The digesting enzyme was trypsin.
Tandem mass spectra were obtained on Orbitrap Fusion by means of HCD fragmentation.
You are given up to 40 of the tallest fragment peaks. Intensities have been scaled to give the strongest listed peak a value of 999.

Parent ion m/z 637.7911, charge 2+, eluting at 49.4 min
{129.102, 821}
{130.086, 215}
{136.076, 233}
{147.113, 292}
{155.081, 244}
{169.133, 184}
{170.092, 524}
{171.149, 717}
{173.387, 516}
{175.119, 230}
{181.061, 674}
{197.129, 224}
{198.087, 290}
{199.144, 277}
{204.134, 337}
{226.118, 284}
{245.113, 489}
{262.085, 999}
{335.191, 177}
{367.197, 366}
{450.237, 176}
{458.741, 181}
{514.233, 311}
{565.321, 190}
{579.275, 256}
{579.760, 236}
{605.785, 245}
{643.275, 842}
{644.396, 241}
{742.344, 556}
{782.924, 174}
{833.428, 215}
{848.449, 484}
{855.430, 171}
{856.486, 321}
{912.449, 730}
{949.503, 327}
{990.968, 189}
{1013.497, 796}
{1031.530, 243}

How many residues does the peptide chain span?
Peptide length = 11 residues.

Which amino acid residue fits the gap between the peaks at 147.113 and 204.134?
Measured gap 57.021 versus residue mass 57.021: a match to glycine (G).

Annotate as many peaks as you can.
147.113: y1
204.134: y2
367.197: y3
514.233: y4
643.275: y5
742.344: y6
855.430: y7
912.449: y8
1013.497: y9
262.085: b2
129.102: y1-H2O
130.086: y1-NH3
450.237: y4-CH4SO
579.275: y5-CH4SO
848.449: y8-CH4SO
949.503: y9-CH4SO
198.087: b2-CH4SO
136.076: immonium Y

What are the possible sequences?
NM(+15.99)TGLVEM(+15.99)YGK (confidence 99%)

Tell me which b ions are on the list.
b2.

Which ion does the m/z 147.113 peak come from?
The ion y1 gives the peak at m/z 147.113; it corresponds to the last residue (K), charge 1+.